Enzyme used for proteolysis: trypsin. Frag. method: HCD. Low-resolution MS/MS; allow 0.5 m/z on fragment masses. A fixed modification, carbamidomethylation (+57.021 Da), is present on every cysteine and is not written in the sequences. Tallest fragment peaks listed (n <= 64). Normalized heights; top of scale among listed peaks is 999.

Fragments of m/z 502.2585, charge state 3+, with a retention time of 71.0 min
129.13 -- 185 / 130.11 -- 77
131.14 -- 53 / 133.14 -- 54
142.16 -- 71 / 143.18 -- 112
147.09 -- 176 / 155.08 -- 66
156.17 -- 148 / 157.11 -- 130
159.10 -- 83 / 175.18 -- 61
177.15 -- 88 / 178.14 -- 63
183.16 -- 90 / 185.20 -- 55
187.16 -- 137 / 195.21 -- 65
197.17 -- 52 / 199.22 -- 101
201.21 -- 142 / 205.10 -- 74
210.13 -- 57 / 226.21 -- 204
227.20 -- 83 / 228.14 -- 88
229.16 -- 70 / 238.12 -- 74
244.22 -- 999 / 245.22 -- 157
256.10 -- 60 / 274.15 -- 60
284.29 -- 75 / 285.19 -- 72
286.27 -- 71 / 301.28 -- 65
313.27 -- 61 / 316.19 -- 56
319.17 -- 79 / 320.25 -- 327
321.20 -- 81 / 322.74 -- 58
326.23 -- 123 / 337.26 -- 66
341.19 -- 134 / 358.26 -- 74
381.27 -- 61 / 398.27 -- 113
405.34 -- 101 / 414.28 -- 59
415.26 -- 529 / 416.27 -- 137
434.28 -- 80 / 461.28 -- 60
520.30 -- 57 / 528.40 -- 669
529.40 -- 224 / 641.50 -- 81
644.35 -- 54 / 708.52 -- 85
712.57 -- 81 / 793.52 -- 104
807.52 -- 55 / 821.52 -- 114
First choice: FGDLSSADAILGNPK - 0.99
Intensity explained: 57%
Backbone bonds with an ion: 11 of 14
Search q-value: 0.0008
Order not fixed by the main ion series: F1-G2, L4-S5, S6-A7
Marked peaks:
129.13 → y1-H2O
147.09 → y1
177.15 → a2
187.16 → b2-H2O
205.10 → b2
226.21 → y2-H2O
244.22 → y2
320.25 → b3
341.19 → y3-NH3
358.26 → y3
398.27 → y4-NH3
405.34 → y8-H2O++ or a4
414.28 → y8++
415.26 → y4
416.27 → y4 M+1
520.30 → b5
528.40 → y5
529.40 → y5 M+1
641.50 → y6
712.57 → y7
793.52 → b8